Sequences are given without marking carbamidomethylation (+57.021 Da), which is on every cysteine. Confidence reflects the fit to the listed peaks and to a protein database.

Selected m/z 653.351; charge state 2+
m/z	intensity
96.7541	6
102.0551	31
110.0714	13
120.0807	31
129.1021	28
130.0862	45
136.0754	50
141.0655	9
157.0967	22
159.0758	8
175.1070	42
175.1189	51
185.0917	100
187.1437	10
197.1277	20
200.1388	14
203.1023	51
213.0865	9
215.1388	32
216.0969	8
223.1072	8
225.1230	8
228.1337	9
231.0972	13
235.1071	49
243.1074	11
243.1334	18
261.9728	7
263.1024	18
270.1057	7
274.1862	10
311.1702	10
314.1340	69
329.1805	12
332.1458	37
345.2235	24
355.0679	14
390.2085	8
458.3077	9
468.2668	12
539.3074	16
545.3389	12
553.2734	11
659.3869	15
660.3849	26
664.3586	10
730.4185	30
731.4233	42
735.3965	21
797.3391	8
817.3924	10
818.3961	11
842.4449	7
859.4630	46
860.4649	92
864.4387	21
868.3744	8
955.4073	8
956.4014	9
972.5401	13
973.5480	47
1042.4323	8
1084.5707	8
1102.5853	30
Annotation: {"immonium E": 102.0551, "y1": 175.1189, "a2": 187.1437, "b2-H2O": 197.1277, "b2": 215.1388, "b3-H2O": 311.1702, "b3": 329.1805, "y6": 664.3586, "y7": 735.3965, "y8": 864.4387}
Sequences that fit:
* LTNLEASSTLTR 90%
Formula: C54H96N16O21
Matched intensity: 15%
Backbone bonds with an ion: 6 of 11
Precursor neutral mass: 1304.687 Da
Likely co-fragmented peptide: TTEIEANSIAVR (2+), giving b2 203.1023, y2 274.1862, b3 332.1458, y3 345.2235, y4 458.3077, y5 545.3389, y7 730.4185, y8 859.4630, y9 972.5401

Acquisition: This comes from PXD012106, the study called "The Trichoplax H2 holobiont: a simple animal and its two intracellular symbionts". The biological material was derived from Trichoplax sp. H2. Recorded for this sample: material: whole animals. The digesting enzyme was trypsin. Tandem mass spectra were obtained on Q Exactive by means of HCD fragmentation.